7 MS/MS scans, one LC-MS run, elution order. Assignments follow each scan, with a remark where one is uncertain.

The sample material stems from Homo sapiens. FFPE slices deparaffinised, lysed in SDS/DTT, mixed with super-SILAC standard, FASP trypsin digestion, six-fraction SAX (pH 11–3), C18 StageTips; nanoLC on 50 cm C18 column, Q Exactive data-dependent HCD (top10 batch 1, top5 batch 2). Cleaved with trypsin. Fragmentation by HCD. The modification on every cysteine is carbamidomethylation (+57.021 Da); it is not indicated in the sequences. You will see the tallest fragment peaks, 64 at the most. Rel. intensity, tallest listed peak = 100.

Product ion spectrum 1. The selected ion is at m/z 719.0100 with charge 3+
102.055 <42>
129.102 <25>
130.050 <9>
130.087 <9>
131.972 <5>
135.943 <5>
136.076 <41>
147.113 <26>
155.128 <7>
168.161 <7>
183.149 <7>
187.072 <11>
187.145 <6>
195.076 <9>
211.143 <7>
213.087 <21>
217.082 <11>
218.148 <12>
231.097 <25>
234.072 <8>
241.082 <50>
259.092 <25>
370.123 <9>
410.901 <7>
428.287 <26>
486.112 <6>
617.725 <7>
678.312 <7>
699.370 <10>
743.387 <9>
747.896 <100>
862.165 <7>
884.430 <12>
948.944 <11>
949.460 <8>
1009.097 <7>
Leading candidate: EEEGSEPPKAETQEGEPIAK
Match confidence: 0.90
Marked peaks: 102.055 [a1]; 129.102 [y1-H2O]; 130.087 [y1-NH3]; 147.113 [y1]; 183.149 [int PI-CO]; 187.072 [int EG]; 211.143 [int PI]; 217.082 [int SE]; 218.148 [y2]; 231.097 [a2]; 241.082 [b2-H2O]; 259.092 [b2]; 370.123 [b3-H2O]; 428.287 [y4]; 699.370 [y13++]; 743.387 [y7]; 747.896 [y14++]; 884.430 [y17++]

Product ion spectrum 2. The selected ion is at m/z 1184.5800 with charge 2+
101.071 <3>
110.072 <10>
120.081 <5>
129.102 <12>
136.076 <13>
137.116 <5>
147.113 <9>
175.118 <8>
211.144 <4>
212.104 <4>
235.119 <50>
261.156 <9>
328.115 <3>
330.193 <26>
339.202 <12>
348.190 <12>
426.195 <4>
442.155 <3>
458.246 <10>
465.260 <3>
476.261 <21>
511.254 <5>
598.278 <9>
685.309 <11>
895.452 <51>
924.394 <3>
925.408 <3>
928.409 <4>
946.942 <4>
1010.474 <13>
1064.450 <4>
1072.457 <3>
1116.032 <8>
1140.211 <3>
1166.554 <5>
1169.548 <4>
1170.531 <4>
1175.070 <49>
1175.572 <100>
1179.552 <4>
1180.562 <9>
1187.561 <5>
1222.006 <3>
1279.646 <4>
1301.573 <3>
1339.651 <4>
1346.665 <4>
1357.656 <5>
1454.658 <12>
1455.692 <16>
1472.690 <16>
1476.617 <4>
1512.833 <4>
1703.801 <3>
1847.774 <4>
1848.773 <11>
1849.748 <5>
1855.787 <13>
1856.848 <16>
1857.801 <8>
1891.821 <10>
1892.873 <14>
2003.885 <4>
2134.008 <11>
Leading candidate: HPLQPEEQEVGIDPLSSYSNK isolated at M+1
Match confidence: 0.90
Marked peaks: 101.071 [immonium Q]; 110.072 [immonium H]; 129.102 [y1-H2O]; 136.076 [immonium Y]; 147.113 [y1]; 211.144 [int PL]; 235.119 [b2]; 261.156 [y2]; 330.193 [b3-H2O]; 339.202 [int PLQ]; 348.190 [y3]; 458.246 [b4-H2O]; 476.261 [b4]; 511.254 [y4]; 598.278 [y5]; 685.309 [y6]; 895.452 [y8]; 1010.474 [y9]; 1169.548 [b10-H2O]; 1170.531 [b10-NH3]; 1175.070 [precursor-H2O++]; 1175.572 [precursor-NH3++]; 1180.562 [y11]; 1187.561 [b10]; 1279.646 [y12]; 1339.651 [b12-H2O]; 1357.656 [b12]; 1454.658 [b13-H2O]; 1455.692 [b13-NH3]; 1472.690 [b13]

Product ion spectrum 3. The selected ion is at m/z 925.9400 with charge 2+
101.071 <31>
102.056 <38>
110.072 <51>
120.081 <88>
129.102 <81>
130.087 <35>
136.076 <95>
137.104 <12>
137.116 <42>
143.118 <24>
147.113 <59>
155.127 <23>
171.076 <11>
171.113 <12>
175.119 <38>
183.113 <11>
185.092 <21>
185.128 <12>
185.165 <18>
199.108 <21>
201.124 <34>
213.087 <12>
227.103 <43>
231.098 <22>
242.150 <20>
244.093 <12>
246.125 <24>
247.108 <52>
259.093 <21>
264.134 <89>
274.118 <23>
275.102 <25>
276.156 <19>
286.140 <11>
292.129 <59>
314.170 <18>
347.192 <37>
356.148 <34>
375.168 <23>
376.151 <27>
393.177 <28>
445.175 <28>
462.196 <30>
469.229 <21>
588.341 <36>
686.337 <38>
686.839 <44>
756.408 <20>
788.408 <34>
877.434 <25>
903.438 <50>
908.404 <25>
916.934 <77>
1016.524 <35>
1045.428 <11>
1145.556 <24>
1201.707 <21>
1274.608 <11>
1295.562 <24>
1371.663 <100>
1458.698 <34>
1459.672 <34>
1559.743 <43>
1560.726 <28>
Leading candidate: QYTSPEEIDAQ[+0.9840]LQAEK
Match confidence: 0.95
Marked peaks: 101.071 [a1]; 102.056 [immonium E]; 129.102 [y1-H2O]; 130.087 [y1-NH3]; 136.076 [immonium Y]; 147.113 [y1]; 185.092 [int SP]; 199.108 [int PE-CO]; 227.103 [int PE]; 231.098 [int EE-CO]; 242.150 [int LQ]; 259.093 [int EE]; 264.134 [a2]; 274.118 [b2-H2O]; 275.102 [b2-NH3]; 276.156 [y2]; 286.140 [int TSP]; 292.129 [b2]; 314.170 [int AQ[+0.9840]L]; 347.192 [y3]; 356.148 [int PEE]; 375.168 [b3-H2O]; 376.151 [b3-NH3]; 393.177 [b3]; 462.196 [b4-H2O]; 469.229 [int PEEI]; 588.341 [y5]; 686.337 [y12++]; 686.839 [y12++ iso1]; 788.408 [y7]; 903.438 [y8]; 916.934 [precursor-H2O++]; 1016.524 [y9]; 1145.556 [y10]; 1274.608 [y11]; 1371.663 [y12]; 1458.698 [y13]; 1559.743 [y14]

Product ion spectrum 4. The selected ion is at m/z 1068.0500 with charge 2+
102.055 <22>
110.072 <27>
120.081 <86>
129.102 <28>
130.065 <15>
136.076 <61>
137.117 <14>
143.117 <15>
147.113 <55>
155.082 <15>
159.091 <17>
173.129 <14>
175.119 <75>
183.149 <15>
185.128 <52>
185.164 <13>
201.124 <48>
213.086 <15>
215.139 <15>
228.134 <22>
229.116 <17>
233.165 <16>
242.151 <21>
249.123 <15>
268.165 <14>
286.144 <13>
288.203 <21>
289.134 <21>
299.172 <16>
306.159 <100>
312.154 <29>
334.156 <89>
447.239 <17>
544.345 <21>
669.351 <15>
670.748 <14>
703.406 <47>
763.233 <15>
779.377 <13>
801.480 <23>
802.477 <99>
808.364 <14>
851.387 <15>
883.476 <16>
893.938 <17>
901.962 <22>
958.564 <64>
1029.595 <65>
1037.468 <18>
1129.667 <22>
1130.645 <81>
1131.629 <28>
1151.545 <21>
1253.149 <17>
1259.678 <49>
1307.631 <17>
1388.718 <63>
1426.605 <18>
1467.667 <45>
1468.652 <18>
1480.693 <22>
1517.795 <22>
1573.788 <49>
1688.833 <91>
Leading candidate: WFLN[+0.9840]GQEETAGVVSTNLIR
Match confidence: 0.85
Other contenders: WFLNGQEETAGVVSTNLIR isolated at M+1 (0.10)
Marked peaks (best match): 102.055 [immonium E]; 120.081 [immonium F]; 159.091 [immonium W]; 175.119 [y1]; 201.124 [int LN[+0.9840]-CO]; 228.134 [int NL]; 229.116 [int LN[+0.9840]]; 288.203 [y2]; 306.159 [a2]; 334.156 [b2]; 447.239 [b3]; 703.406 [y6]; 802.477 [y7]; 958.564 [y9]; 1029.595 [y10]; 1130.645 [y11]; 1259.678 [y12]; 1388.718 [y13]; 1573.788 [y15]; 1688.833 [y16]

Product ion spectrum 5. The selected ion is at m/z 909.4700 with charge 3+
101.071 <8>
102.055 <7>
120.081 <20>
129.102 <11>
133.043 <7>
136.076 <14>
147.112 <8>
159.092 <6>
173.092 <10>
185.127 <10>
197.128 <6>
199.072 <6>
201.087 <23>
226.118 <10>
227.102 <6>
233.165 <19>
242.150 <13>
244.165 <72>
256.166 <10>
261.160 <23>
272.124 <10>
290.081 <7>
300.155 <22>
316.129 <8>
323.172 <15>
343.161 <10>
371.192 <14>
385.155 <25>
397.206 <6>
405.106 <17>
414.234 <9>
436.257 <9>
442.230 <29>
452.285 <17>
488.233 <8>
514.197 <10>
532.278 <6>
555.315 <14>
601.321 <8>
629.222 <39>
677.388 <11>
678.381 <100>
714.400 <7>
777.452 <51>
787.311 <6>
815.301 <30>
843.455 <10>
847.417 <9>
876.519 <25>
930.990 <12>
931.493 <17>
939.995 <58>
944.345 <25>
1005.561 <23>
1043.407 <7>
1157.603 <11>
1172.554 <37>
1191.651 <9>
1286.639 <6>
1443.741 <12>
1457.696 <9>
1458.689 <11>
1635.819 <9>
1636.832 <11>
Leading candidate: AEVAAIYEPPQIGTQNSLELLEDPK isolated at M+1
Match confidence: 0.90
Marked peaks: 101.071 [immonium Q]; 102.055 [immonium E]; 129.102 [y1-H2O]; 136.076 [immonium Y]; 147.112 [y1]; 173.092 [a2]; 201.087 [b2]; 242.150 [int VAA]; 244.165 [y2]; 256.166 [int AAI]; 300.155 [b3]; 323.172 [int PPQ]; 371.192 [b4]; 414.234 [a5]; 436.257 [int PPQI]; 442.230 [b5]; 488.233 [y4]; 555.315 [b6]; 601.321 [y5]; 714.400 [y6]; 843.455 [y7]; 847.417 [b8]; 930.990 [y17-H2O++]; 931.493 [y17-H2O++ iso1]; 939.995 [y17++]; 1157.603 [y10]; 1443.741 [y13]

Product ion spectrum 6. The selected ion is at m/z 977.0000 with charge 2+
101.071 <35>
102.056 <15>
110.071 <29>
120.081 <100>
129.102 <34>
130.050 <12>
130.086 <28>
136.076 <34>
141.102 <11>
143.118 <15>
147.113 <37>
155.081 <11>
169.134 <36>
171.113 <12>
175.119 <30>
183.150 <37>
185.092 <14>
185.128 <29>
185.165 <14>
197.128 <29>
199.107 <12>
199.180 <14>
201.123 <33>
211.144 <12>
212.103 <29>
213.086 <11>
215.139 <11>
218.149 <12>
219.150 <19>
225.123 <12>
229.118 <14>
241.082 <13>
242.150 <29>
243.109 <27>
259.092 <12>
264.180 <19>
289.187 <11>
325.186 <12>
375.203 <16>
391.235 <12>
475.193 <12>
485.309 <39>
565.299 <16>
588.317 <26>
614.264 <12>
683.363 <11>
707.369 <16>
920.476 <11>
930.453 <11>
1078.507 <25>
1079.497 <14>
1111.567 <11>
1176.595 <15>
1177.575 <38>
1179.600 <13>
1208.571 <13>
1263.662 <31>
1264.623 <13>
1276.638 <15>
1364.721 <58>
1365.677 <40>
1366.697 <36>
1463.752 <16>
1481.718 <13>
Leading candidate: FVQNVTSDLQ[+0.9840]LAAEFAAK
Match confidence: 0.40
Other contenders: FVQN[+0.9840]VTSDLQLAAEFAAK (0.25); FVQNVTSDLQLAAEFAAK isolated at M+1 (0.20)
Marked peaks (best match): 101.071 [immonium Q]; 102.056 [immonium E]; 120.081 [immonium F]; 129.102 [y1-H2O]; 130.086 [y1-NH3]; 147.113 [y1]; 201.123 [y2-NH3]; 218.149 [y2]; 219.150 [a2]; 289.187 [y3]; 375.203 [b3]; 565.299 [y5]; 588.317 [b5]; 707.369 [y7]; 1264.623 [y12]; 1365.677 [y13]

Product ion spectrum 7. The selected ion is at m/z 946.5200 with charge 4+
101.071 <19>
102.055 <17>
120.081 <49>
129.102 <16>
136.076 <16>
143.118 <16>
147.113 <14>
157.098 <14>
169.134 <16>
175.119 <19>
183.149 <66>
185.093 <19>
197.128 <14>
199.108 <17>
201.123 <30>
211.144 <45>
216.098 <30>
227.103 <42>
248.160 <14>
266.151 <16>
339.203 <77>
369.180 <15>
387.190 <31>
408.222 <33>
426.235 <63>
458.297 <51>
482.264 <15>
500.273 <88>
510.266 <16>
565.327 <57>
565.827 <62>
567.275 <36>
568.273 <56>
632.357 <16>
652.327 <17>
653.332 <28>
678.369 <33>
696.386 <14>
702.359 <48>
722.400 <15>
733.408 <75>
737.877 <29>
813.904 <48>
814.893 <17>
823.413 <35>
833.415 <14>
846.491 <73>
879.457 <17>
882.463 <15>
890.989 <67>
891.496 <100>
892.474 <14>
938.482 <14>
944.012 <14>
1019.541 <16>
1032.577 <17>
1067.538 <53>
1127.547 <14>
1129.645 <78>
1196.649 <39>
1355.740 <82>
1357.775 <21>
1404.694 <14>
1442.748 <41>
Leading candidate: ESGLLPVGGQEPPAAATSLLLPIQSPEPSVITSSPLTK isolated at M+1
Match confidence: 0.90
Marked peaks: 101.071 [immonium Q]; 102.055 [a1]; 129.102 [y1-H2O]; 147.113 [y1]; 157.098 [int VG]; 169.134 [int PV-CO]; 183.149 [int LP-CO]; 185.093 [int SP]; 197.128 [int PV]; 199.108 [int EP-CO]; 201.123 [int SL]; 211.144 [int LP]; 216.098 [int QS]; 227.103 [int EP]; 248.160 [y2]; 266.151 [int PPA]; 339.203 [int PIQ]; 369.180 [b4-H2O]; 387.190 [b4]; 408.222 [int PPAAA]; 426.235 [int PIQS]; 458.297 [y4]; 482.264 [b5-H2O]; 500.273 [b5]; 565.327 [y11++]; 565.827 [y11++ iso1]; 568.273 [int PVGGQE]; 632.357 [y6]; 652.327 [int PIQSPE]; 653.332 [int PIQSPE iso1]; 678.369 [y13++]; 696.386 [b7]; 733.408 [y7]; 846.491 [y8]; 882.463 [y17-NH3++]; 890.989 [y17++]; 891.496 [y17++ iso1]; 938.482 [b10]; 1032.577 [y10]; 1067.538 [b11]; 1129.645 [y11]; 1355.740 [y13]; 1442.748 [y14]